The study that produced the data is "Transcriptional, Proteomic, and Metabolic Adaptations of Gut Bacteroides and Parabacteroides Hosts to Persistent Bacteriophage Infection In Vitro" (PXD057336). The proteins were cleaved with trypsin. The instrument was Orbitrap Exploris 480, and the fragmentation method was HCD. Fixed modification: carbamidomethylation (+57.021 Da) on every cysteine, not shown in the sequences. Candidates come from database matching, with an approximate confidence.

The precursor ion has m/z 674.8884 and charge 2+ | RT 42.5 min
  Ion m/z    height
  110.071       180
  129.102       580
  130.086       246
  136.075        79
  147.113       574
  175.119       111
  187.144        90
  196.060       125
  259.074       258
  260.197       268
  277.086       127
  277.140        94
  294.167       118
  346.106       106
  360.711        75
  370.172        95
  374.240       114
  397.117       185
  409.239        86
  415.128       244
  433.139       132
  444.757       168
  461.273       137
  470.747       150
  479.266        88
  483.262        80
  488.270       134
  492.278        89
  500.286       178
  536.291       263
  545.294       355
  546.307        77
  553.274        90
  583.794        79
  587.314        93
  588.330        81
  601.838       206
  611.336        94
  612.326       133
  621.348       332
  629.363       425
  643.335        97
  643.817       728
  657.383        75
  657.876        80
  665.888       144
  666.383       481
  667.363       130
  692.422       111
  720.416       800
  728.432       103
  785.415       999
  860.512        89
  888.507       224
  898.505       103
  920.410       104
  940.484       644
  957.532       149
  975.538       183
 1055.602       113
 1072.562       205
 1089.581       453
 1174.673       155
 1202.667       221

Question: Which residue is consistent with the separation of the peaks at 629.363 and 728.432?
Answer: Observed 99.069, residue mass 99.068, matched to valine (V).

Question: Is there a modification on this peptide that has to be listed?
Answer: No, none.

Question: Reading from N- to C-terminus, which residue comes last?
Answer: It is lysine (K).

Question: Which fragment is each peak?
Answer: y1 (147.113) | y2 (260.197) | y3 (374.240) | y4 (461.273) | y6 (629.363) | y7 (728.432) | y10 (1055.602) | b2 (294.167) | b5 (621.348) | b6 (720.416) | b6^2+ (360.711) | b7^2+ (409.239) | b8 (888.507) | b8^2+ (444.757) | b9 (975.538) | b9^2+ (488.270) | b10 (1089.581) | b10^2+ (545.294) | b11 (1202.667) | b11^2+ (601.838) | y1-18 (129.102) | y1-17 (130.086) | b2-17 (277.140) | b9-18 (957.532) | b9-18^2+ (479.266) | b10-17 (1072.562) | b10-18^2+ (536.291) | a6 (692.422) | a8 (860.512) | a11 (1174.673) | p-18^2+ (665.888) | internal PASN (370.172) | H immonium (110.071)

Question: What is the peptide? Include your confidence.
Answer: HRVVEVPASNLK (confidence 99%)